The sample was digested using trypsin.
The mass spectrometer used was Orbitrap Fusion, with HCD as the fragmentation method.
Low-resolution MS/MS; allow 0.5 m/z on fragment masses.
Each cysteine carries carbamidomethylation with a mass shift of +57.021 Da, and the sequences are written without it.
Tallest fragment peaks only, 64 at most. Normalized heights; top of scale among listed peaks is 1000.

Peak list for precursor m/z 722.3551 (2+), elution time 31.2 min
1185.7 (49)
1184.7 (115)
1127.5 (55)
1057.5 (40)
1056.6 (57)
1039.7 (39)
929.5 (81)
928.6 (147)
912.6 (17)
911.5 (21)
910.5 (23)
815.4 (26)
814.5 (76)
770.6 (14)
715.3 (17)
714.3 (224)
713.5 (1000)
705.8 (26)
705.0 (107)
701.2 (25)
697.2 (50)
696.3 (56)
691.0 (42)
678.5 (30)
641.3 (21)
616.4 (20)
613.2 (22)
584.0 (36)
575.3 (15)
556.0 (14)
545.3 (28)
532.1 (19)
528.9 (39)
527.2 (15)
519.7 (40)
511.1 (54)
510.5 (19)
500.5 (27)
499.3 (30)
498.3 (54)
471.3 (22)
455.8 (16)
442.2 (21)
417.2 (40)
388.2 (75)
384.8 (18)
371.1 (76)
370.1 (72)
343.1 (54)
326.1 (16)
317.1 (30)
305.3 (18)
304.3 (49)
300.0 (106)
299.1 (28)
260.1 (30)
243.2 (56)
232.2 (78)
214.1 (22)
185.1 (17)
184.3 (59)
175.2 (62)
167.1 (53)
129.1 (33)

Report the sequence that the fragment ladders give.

Converting the precursor at m/z 722.3551 (2+) to neutral mass gives 1442.696 Da.

y series, read from the C-terminus, beginning at water plus a proton (19.018):
y1 175.2: +156.2 = R
y2 304.3: +129.1 = E
y3 417.2: +112.9 = L/I
y4 545.3: +128.1 = K/Q
y5 616.4: +71.1 = A
y7 814.5: +198.1 = maybe P + T, or V + V; order not shown
y8 928.6: +114.1 = N
y9 1056.6: +128.0 = K/Q
y? 1184.7: +128.1 = maybe K/Q, or A + G; order not shown
What remains between the final y ion and the whole peptide (MH+)? 259.0 = maybe C(+57.02) + V, or K/Q + M; order not shown

Stepping through the b ions from the N-terminus, beginning from a proton (1.007):
b2 260.1: +259.1 = maybe C(+57.02) + V, or K/Q + M; order not shown
b3 317.1: +57.0 = G
b4 388.2: +71.1 = A

So far the sequence reads <259.1>GA(K/Q)N<198.1>A(K/Q)LER, with masses in place of the unread parts. L stands for leucine or isoleucine, which have the same mass.

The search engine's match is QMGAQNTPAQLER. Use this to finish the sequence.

259.1: QM, 259.099 by calculation
198.1: TP, 198.100 by calculation
Whole peptide: calculated 1442.694 Da, measured 1442.696.

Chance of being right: 0.99
Assignments: 175.2 y1; 232.2 a2; 243.2 b2-NH3; 260.1 b2; 299.1 b3-H2O; 300.0 b3-NH3; 304.3 y2; 317.1 b3; 370.1 b4-H2O; 371.1 b4-NH3; 388.2 b4; 417.2 y3; 498.3 b5-H2O; 528.9 y9^2; 545.3 y4; 613.2 b6-NH3; 616.4 y5; 696.3 y6-NH3; 814.5 y7; 815.4 y7 iso1; 910.5 y8-H2O; 928.6 y8; 929.5 y8 iso1; 1056.6 y9; 1057.5 y9 iso1; 1184.7 y11; 1185.7 y11 iso1